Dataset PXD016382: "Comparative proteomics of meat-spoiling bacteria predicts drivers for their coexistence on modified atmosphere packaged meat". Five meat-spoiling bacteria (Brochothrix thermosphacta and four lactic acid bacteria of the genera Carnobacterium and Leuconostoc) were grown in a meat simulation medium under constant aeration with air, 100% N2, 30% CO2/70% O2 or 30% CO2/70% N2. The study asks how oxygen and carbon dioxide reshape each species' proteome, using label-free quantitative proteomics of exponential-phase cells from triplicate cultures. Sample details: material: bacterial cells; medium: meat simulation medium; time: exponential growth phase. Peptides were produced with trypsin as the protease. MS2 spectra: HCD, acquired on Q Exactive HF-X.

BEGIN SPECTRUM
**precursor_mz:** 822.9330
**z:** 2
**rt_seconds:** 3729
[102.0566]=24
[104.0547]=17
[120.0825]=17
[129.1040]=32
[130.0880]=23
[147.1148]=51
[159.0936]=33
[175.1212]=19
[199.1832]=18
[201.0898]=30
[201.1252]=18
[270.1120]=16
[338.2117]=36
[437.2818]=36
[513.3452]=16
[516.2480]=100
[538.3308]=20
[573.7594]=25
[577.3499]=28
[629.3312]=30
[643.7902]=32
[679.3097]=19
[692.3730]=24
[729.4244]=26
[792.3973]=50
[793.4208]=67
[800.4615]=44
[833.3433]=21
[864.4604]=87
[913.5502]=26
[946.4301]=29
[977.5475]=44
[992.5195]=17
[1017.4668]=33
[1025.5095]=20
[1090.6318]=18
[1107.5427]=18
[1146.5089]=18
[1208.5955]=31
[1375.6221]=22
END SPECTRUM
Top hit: (pyro)-QLIVTDSIYLPEDR, probability 90%
Modifications: cyclisation to pyroglutamate on the N-terminus
Share of listed intensity explained: 31%
Bond coverage: 8 of 13
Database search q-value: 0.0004
From protein: Ribose-phosphate pyrophosphokinase (prs, A0AAW9JZW1)
Taxon: Carnobacterium maltaromaticum
Precursor neutral mass: 1643.851 Da
Marked peaks: 102.0566 -> imm(E) | 175.1212 -> y1 | 338.2117 -> b3 | 437.2818 -> b4 | 516.2480 -> y4 | 538.3308 -> b5 | 629.3312 -> y5 | 792.3973 -> y6 | 992.5195 -> y8 | 1107.5427 -> y9 | 1208.5955 -> y10